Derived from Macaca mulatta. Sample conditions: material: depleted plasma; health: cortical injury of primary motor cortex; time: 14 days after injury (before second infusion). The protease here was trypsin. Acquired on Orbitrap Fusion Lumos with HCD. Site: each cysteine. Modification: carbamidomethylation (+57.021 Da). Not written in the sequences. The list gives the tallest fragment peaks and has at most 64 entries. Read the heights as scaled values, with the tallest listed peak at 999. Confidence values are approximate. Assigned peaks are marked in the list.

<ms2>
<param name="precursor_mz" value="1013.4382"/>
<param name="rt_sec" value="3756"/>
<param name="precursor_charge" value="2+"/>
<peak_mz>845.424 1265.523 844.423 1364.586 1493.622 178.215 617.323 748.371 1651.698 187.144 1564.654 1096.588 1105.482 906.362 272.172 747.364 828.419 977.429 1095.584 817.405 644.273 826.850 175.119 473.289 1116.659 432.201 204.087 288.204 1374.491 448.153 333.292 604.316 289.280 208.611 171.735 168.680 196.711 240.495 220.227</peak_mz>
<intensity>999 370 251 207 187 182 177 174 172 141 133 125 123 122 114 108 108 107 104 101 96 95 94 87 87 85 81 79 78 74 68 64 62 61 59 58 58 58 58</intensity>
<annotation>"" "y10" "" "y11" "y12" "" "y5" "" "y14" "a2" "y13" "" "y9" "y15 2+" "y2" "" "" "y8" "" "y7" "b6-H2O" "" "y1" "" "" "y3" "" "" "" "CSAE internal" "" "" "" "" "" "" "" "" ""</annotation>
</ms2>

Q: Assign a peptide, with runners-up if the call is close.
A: TLCSAEVCQCAEGKCPR (99%)

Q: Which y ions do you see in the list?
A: y1, y2, y3, y5, y7, y8, y9, y10, y11, y12, y13, y14 and y15.